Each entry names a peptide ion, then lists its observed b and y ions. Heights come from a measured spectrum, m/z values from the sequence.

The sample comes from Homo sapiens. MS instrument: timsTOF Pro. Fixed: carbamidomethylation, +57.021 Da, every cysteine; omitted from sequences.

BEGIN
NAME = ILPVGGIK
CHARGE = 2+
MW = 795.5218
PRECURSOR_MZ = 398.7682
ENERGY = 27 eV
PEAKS
683.445 | 42 (y7)
570.361 | 100 (y6)
473.308 | 55 (y5)
374.240 | 48 (y4)
260.197 | 57 (y2)
END

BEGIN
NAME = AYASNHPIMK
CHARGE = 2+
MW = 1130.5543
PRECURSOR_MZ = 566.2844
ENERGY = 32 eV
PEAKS
985.456 | 32 (b9)
897.461 | 100 (y8)
826.424 | 64 (y7)
644.279 | 50 (b6)
625.349 | 45 (y5)
488.290 | 51 (y4)
306.145 | 53 (b3)
278.153 | 51 (y2)
END

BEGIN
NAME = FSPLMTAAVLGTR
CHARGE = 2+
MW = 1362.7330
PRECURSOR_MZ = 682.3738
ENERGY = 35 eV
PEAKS
1216.672 | 8 (y12)
1129.640 | 26 (y11)
1032.587 | 19 (y10)
919.503 | 91 (y9)
819.407 | 15 (b8)
788.462 | 100 (y8)
748.370 | 9 (b7)
687.415 | 32 (y7)
677.333 | 19 (b6)
616.378 | 45 (y6)
576.285 | 22 (b5)
545.341 | 25 (y5)
446.272 | 30 (y4)
445.245 | 17 (b4)
333.188 | 14 (y3)
332.160 | 11 (b3)
END

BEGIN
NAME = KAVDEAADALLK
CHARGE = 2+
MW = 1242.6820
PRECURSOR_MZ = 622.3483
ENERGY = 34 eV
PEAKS
1115.594 | 42 (y11)
1097.584 | 26 (b11)
1044.557 | 27 (y10)
984.500 | 100 (b10)
945.489 | 61 (y9)
871.416 | 46 (b9)
830.462 | 69 (y8)
800.378 | 48 (b8)
701.419 | 37 (y7)
685.352 | 46 (b7)
630.382 | 58 (y6)
614.314 | 35 (b6)
559.345 | 36 (y5)
543.277 | 25 (b5)
444.318 | 24 (y4)
414.235 | 42 (b4)
373.281 | 22 (y3)
299.208 | 48 (b3)
260.197 | 36 (y2)
200.139 | 20 (b2)
END

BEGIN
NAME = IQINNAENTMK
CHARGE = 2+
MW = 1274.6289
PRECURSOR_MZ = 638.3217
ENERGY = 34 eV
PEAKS
1162.552 | 14 (y10)
1034.494 | 77 (y9)
921.409 | 100 (y8)
807.367 | 45 (y7)
693.324 | 38 (y6)
622.286 | 16 (y5)
493.244 | 44 (y4)
469.277 | 33 (b4)
379.201 | 27 (y3)
355.234 | 23 (b3)
278.153 | 92 (y2)
242.150 | 71 (b2)
END

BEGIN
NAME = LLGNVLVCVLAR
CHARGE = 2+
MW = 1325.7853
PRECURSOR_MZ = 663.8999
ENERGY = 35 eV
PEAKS
1100.625 | 67 (y10)
1043.603 | 22 (y9)
929.560 | 46 (y8)
830.492 | 100 (y7)
717.408 | 97 (y6)
709.461 | 18 (b7)
618.339 | 32 (y5)
610.392 | 21 (b6)
497.308 | 28 (b5)
458.309 | 15 (y4)
398.240 | 24 (b4)
359.240 | 31 (y3)
284.197 | 24 (b3)
227.175 | 36 (b2)
END

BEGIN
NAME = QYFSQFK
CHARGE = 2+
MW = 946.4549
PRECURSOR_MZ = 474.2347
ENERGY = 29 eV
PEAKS
819.404 | 24 (y6)
656.340 | 36 (y5)
526.230 | 46 (b4)
509.272 | 47 (y4)
422.240 | 70 (y3)
294.181 | 100 (y2)
END

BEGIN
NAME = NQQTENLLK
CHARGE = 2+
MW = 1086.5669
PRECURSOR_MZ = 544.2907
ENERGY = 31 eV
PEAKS
845.473 | 82 (y7)
717.414 | 66 (y6)
616.366 | 84 (y5)
487.324 | 95 (y4)
373.281 | 100 (y3)
END

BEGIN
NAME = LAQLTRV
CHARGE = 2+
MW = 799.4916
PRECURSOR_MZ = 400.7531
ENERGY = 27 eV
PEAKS
687.415 | 100 (y6)
616.378 | 47 (y5)
488.319 | 44 (y4)
375.235 | 65 (y3)
313.187 | 65 (b3)
END

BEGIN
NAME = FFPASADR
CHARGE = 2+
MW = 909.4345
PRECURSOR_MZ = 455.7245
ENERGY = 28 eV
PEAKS
763.373 | 21 (y7)
616.305 | 100 (y6)
519.252 | 61 (y5)
448.215 | 27 (y4)
361.183 | 16 (y3)
295.144 | 10 (b2)
END

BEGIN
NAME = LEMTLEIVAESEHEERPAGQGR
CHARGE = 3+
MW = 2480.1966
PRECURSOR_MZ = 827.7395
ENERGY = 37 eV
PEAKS
1120.042 | 84 (y20 2+)
1054.522 | 64 (y19 2+)
948.954 | 70 (b16 2+)
947.456 | 99 (y17 2+)
929.501 | 32 (b8)
882.935 | 77 (y16 2+)
826.393 | 68 (y15 2+)
776.859 | 100 (y14 2+)
741.861 | 18 (b13 2+)
717.349 | 21 (b6)
676.819 | 77 (y12 2+)
588.306 | 37 (b5)
475.222 | 35 (b4)
END

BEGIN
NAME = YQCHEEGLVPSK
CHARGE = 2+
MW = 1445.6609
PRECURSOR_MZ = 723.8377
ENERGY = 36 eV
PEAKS
1300.563 | 55 (b11)
1155.546 | 72 (y10)
1116.478 | 44 (b9)
1017.409 | 77 (b8)
904.325 | 99 (b7)
718.261 | 79 (b5)
589.219 | 75 (b4)
430.266 | 75 (y4)
331.198 | 46 (y3)
292.129 | 100 (b2)
234.145 | 91 (y2)
END

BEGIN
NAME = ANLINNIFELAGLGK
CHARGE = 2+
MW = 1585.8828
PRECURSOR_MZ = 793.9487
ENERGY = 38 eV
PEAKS
1401.810 | 46 (y13)
1175.642 | 16 (y11)
1142.620 | 28 (b10)
1061.599 | 31 (y10)
947.556 | 33 (y9)
834.472 | 47 (y8)
753.425 | 100 (b7)
687.404 | 64 (y7)
526.298 | 55 (b5)
445.277 | 34 (y5)
412.255 | 63 (b4)
299.171 | 43 (b3)
END

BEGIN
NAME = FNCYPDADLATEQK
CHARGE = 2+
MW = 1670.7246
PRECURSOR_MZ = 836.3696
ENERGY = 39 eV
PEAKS
1410.621 | 43 (y12)
1250.590 | 50 (y11)
1087.527 | 100 (y10)
875.447 | 47 (y8)
804.410 | 75 (y7)
576.299 | 62 (y5)
422.149 | 67 (b3)
262.119 | 80 (b2)
END